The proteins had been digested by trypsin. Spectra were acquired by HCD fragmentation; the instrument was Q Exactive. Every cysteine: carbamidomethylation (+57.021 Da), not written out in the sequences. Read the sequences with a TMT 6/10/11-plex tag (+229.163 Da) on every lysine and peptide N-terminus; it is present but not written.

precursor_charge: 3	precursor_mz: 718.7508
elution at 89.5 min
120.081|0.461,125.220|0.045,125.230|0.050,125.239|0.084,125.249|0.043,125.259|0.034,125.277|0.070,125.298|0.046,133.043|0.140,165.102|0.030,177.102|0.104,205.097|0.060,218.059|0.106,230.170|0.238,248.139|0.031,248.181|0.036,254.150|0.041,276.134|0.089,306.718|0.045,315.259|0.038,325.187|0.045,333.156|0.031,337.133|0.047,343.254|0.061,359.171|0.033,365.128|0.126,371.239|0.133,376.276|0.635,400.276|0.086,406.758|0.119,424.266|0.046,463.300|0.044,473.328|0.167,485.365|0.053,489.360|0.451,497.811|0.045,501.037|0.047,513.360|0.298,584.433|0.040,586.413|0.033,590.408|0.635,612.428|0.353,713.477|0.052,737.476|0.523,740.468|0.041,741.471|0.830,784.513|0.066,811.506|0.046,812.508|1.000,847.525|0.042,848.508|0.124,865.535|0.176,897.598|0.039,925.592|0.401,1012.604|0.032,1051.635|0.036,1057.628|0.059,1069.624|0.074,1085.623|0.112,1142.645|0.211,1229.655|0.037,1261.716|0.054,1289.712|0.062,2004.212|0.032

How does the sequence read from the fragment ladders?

Precursor (3+) at m/z 718.7508: neutral mass 2153.231 Da.

With water plus a proton (19.018) as the starting point, the y ladder from the C-terminus reads:
y1 376.276: +357.258 = K(+229.16)
y2 489.360: +113.084 = L/I
y3 590.408: +101.048 = T
y4 737.476: +147.068 = F
y5 865.535: +128.059 = Q
y6 1012.604: +147.069 = F
y7 1069.624: +57.020 = G
y8 1229.655: +160.031 = C(+57.02)
How far from the last y ion to MH+? 924.58 = a stretch of undetermined residues

In the b series, reading runs from the N-terminus and begins at a proton (1.007):
b1 343.254: +342.247 = L/I with the terminal +229.16
b2 400.276: +57.022 = G
b3 513.360: +113.084 = L/I
b4 612.428: +99.068 = V
b5 741.471: +129.043 = E
b6 812.508: +71.037 = A
b7 925.592: +113.084 = L/I
b8 1085.623: +160.031 = C(+57.02)
b9 1142.645: +57.022 = G
b10 1289.712: +147.067 = F

The matching peptide is IGLVEALCGFQFTLK; 2153.232 Da is its calculated mass. The masses do not tell L from I, so that choice is not read from the ladders.

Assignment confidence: secure
Ion assignments:
immonium F 120.081
immonium C(cam) 133.043
internal-GF-CO 177.102
internal-GF 205.097
internal-CG 218.059
intact tag 230.170
internal-FQ-CO 248.139
internal-FQ 276.134
a1 315.259
internal-GFQ 333.156
b1 343.254
internal-CGF 365.128
y1 376.276
b2 400.276
y5-H2O^2 424.266
a3 485.365
y2 489.360
b3 513.360
a4 584.433
y3 590.408
b4 612.428
a5 713.477
y4 737.476
b5 741.471
a6 784.513
b6 812.508
y5-H2O 847.525
y5-NH3 848.508
y5 865.535
a7 897.598
b7 925.592
y6 1012.604
a8 1057.628
y7 1069.624
b8 1085.623
b9 1142.645
y8 1229.655
a10 1261.716
b10 1289.712